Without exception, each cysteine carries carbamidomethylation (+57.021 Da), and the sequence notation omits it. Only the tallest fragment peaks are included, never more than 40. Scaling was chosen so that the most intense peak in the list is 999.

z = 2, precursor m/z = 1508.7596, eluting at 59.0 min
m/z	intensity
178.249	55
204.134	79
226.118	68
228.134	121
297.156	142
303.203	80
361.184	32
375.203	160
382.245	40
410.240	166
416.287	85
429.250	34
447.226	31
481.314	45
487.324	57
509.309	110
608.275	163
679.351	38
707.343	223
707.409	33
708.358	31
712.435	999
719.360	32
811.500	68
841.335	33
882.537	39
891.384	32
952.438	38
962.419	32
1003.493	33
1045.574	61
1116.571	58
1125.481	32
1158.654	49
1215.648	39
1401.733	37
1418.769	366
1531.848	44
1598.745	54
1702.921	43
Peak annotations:
204.134	y(2)
303.203	y(3)
416.287	y(4)
487.324	y(5)
712.435	y(7)
811.500	y(8)
882.537	y(9)
1045.574	y(10)
1158.654	y(11)
1418.769	y(13)
1531.848	y(14)
1702.921	y(16)
228.134	b(2)
375.203	b(3)
952.438	b(8)
1598.745	b(14)
1401.733	y(13)-NH3
226.118	internal PQ
297.156	internal PQA
361.184	internal NFV
410.240	internal PQAL
447.226	internal LM[+31.9898]AV
509.309	internal PQALV
608.275	internal PYLM[+31.9898]A
707.343	internal PYLM[+31.9898]AV
First choice: LNFVYADETFNGNIPYLM[+31.9898]AVPQALVGK [90%]
Modified residues: dioxidation on M18 | Calculated monoisotopic mass: 3015.5052 Da | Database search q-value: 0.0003 | Order not shown by the fragments: L1-N2, V4-E8, T9-N11, G12-N13, P15-Y16, P21-Q22, G26-K27

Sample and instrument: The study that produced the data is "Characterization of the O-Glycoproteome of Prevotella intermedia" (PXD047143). Species of origin: Prevotella intermedia ATCC 25611 = DSM 20706. The sample: strain: ATCC 25611. Protein cleavage by trypsin. Instrument of acquisition: Orbitrap Fusion Lumos.